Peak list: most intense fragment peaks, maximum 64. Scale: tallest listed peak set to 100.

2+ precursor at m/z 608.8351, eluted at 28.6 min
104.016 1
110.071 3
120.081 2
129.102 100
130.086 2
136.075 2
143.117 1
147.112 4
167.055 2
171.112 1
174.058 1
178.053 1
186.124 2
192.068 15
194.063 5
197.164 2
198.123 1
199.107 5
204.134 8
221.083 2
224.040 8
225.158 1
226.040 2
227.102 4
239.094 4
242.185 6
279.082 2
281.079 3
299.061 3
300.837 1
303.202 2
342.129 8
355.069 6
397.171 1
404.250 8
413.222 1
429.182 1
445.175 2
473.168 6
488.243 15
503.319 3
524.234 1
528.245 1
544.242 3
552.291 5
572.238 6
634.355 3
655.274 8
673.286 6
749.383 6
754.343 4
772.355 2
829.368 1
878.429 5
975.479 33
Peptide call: IKPEDMVTVGK (high, 99%)
PTMs: none; Molecular formula: C53H93N13O17S; Precursor error: +1.9 ppm; Matched intensity: 69%; Backbone bonds with an ion: 10 of 10; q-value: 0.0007; Order not shown by the fragments: none
Peaks accounted for:
mz,ion
147.11,y1+
204.13,y2+
303.20,y3+
404.25,y4+
503.32,y5+
634.36,y6+
749.38,y7+
878.43,y8+
975.48,y9+
488.24,y9++
552.29,y10++
242.19,b2+
129.10,y1-H2O+
130.09,y1-NH3+
186.12,y2-H2O+
225.16,b2-NH3+
342.13,internal PED
473.17,internal PEDM
572.24,internal PEDMV
673.29,internal PEDMVT

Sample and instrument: The peptides result from digestion with trypsin. Instrument for these spectra: Q Exactive HF.